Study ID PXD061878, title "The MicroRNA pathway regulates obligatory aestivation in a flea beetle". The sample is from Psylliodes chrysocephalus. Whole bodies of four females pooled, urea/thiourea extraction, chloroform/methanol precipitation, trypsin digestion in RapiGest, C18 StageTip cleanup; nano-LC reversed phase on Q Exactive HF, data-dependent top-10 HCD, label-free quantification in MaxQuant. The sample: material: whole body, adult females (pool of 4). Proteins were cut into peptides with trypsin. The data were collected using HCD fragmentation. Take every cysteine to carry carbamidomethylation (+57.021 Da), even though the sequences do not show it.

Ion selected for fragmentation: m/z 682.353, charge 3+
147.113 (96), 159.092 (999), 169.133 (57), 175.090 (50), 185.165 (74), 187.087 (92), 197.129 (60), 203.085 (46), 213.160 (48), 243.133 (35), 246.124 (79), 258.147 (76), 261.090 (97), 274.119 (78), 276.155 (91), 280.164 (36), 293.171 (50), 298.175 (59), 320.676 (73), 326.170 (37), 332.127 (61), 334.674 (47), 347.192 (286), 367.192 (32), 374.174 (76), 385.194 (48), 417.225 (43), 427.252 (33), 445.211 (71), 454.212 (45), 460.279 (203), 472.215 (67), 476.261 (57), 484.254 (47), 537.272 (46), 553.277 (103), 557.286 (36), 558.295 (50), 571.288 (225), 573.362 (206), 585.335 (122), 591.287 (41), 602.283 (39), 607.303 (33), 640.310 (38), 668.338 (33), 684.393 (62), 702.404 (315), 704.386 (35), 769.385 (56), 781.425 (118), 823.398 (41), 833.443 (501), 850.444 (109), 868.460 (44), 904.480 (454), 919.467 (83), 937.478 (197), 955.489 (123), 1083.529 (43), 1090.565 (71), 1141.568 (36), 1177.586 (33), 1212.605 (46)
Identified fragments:
147.11 → y1 +K
276.16 → y2 +E
347.19 → y3 +A
460.28 → y4 +L
573.36 → y5 +L
702.40 → y6 +E
833.44 → y7 +M
417.23 → y7^2+
904.48 → y8 +A
1090.57 → y9 +W
1177.59 → y10 +S
197.13 → b2 +VP
298.18 → b3 +T
484.25 → b4 +W
571.29 → b5 +S
668.34 → b6 +P
781.43 → b7 +L
868.46 → b8 +S
955.49 → b9 +S
1141.57 → b10 +W
1212.61 → b11 +A
258.15 → y2-H2O
684.39 → y6-H2O
537.27 → y9-NH3^2+
280.16 → b3-H2O
553.28 → b5-H2O
850.44 → b8-H2O
937.48 → b9-H2O
169.13 → a2
175.09 → internal AM-CO
203.09 → internal AM
243.13 → internal EL
246.12 → internal WS-CO
261.09 → internal ME
274.12 → internal WS
332.13 → internal AME
374.17 → internal MEL
427.25 → internal ELLA
445.21 → internal AMEL
472.22 → internal PTWS
159.09 → Imm-W
Interpretation: VPTWSPLSSWAMELLAEK 0.98
Mods: none | Monoisotopic mass: 2044.0339 Da | Intensity explained: 82% | Backbone bonds with an ion: 16 of 17 | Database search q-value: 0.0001 | Species: Psylliodes chrysocephalus | Precursor neutral mass: 2044.037 Da